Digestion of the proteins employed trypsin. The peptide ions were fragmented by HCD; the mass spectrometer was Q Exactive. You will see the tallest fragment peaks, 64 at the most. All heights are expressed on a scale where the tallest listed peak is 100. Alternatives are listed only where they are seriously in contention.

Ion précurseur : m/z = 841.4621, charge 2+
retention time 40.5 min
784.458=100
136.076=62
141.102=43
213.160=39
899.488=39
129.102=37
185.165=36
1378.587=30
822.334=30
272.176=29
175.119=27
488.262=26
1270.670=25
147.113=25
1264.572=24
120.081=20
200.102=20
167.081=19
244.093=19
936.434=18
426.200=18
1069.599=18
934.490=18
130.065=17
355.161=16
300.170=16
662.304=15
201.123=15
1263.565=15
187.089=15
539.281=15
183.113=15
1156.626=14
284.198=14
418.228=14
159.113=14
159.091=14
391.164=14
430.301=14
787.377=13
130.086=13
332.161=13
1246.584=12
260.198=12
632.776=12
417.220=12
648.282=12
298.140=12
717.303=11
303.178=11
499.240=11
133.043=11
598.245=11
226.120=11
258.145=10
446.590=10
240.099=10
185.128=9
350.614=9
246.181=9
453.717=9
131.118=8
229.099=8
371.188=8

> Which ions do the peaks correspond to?
784.458 y7, 213.160 b2, 899.488 y8, 129.102 y1-H2O, 185.165 a2, 1270.670 y12, 147.113 y1, 426.200 internal PQEA, 1069.599 y10, 355.161 internal PQE, 539.281 internal PQEAI, 1156.626 y11, 284.198 b3, 430.301 y4, 130.086 y1-NH3, 258.145 internal SGL, 246.181 y2

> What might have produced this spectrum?
VLAQNSGLDPQEAIVK
Posterior probability: 99%

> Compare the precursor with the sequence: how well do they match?
The theoretical value, m/z 841.4596, yields a relative error of +3.0 ppm.

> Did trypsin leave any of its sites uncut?
Zero missed sites.

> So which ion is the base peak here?
The ion y7 accounts for m/z 784.458: the last 7 residues (PQEAIVK), charge 1+.

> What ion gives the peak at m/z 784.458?
m/z 784.458 is y7: the last 7 residues (PQEAIVK), charge 1+.